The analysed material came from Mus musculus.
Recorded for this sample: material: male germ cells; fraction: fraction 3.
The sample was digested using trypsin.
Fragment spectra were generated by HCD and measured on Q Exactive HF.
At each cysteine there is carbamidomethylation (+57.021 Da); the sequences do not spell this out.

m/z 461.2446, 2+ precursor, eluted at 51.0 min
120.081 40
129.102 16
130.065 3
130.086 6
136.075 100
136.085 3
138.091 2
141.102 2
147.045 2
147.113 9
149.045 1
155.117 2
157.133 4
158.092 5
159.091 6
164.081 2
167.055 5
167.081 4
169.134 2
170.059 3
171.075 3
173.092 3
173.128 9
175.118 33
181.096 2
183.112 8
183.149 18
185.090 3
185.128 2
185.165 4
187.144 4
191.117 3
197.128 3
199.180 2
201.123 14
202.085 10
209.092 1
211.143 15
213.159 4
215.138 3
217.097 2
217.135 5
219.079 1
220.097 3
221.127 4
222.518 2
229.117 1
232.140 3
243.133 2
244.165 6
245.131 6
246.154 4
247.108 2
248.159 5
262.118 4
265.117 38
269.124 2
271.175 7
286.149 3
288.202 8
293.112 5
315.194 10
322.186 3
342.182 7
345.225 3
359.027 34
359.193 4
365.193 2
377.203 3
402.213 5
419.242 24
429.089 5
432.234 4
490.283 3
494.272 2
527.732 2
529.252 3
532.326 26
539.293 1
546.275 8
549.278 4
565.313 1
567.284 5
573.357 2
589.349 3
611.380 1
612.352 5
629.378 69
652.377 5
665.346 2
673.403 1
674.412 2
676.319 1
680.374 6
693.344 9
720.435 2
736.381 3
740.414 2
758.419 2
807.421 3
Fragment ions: Y immonium 136.075 | y1-NH3 158.092 | y1 175.118 | int PL-CO 183.149 | int PL 211.143 | int LM-CO 217.135 | int LM 245.131 | a2 265.117 | y2-NH3 271.175 | y2 288.202 | b2 293.112 | y5(2+) 315.194 | int PLM 342.182 | y3-NH3 402.213 | y3 419.242 | y4 532.326 | y5-NH3 612.352 | y5 629.378 | y6-H2O 740.414 | y6 758.419
Candidate: YEPLMLR
Match probability: 99%
Calculated mass: 920.4790 Da | Precursor mass error: -4.7 ppm | Organism: Mus musculus